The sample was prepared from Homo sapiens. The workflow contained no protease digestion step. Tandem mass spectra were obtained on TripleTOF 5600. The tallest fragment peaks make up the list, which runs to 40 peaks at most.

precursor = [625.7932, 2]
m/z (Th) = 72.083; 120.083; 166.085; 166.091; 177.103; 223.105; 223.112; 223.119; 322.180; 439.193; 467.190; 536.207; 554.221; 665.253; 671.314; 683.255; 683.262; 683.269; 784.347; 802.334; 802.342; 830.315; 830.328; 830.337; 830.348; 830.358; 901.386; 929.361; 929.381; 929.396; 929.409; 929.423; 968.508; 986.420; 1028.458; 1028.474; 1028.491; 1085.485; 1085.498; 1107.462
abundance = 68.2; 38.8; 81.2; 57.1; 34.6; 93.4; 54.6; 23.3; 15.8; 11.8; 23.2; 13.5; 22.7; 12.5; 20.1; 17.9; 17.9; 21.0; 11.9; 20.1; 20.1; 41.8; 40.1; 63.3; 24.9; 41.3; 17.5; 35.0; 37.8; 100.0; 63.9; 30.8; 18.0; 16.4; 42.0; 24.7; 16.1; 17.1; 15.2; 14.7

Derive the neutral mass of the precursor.
1249.572 Da, obtained as 2 × (m/z − 1.00728).

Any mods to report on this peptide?
None.

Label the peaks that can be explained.
166.085: y1 +F | 223.105: y2 +G | 322.180: y3 +V | 467.190: b4 | 554.221: b5 +S | 683.262: b6 +E | 830.328: b7 +F | 929.396: b8 +V | 1028.474: b9 +V | 1085.485: b10 +G | 536.207: b5-H2O | 665.253: b6-H2O | 439.193: a4 | 802.334: a7 | 72.083: imm V | 120.083: imm F

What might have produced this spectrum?
AEEHSEFVVGF (high)

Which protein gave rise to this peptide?
Uridine 5'-monophosphate synthase (UMPS, P11172), residues 390 to 400.

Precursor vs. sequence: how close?
The calculated m/z is 625.7880, so the error is +8.3 ppm.